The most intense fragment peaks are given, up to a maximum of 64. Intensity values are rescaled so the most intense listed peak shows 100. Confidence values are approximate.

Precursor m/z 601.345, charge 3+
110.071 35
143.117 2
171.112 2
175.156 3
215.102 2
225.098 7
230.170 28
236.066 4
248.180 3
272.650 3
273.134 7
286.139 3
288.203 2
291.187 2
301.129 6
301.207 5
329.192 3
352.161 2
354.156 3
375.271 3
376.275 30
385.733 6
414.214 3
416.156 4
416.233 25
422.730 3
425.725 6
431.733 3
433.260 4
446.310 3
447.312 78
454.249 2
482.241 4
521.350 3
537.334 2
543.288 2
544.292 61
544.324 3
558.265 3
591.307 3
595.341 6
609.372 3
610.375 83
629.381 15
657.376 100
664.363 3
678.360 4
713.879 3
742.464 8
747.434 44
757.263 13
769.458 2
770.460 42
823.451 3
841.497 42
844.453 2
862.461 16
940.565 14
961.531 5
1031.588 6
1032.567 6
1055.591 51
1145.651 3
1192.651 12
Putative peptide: [+229.1629]-ADQLIAVDHYAK[+229.1629] (confidence 99%)
Mods: a TMT 6/10/11-plex tag on the N-terminus and a TMT 6/10/11-plex tag on K12; Elemental formula: C76[13C]8H134N18[15N]2O23; Calculated monoisotopic mass: 1801.0140 Da; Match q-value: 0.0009; Source protein: Spectrin alpha chain, non-erythrocytic 1 (Sptan1, P16546); Protein's organism: Mus musculus; Residues whose order the peaks leave open: none
Fragment annotation: 110.071: imm. H | 143.117: int AV-CO | 171.112: int AV | 215.102: int VD | 230.170: cleaved tag | 273.134: int HY-CO | 286.139: int AVD | 301.129: int HY | 301.207: b1 | 352.161: int VDH | 376.275: y1 | 416.156: int DHY | 416.233: b2 | 422.730: y5-H2O++ | 431.733: y5++ | 447.312: y2 | 544.292: b3 | 595.341: parent-H2O+++ | 610.375: y3 | 629.381: a4 | 657.376: b4 | 678.360: b10++ | 713.879: b11++ | 742.464: a5 | 747.434: y4 | 770.460: b5 | 841.497: b6 | 844.453: y5-H2O | 862.461: y5 | 940.565: b7 | 961.531: y6 | 1032.567: y7 | 1055.591: b8 | 1145.651: y8 | 1192.651: b9

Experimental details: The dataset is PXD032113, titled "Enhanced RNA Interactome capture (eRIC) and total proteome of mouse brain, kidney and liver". The sample is from Mus musculus. The sample: strain: C57BL/6J; genotype: wild type. For digestion, trypsin was used. Analysis was carried out on Orbitrap Fusion Lumos.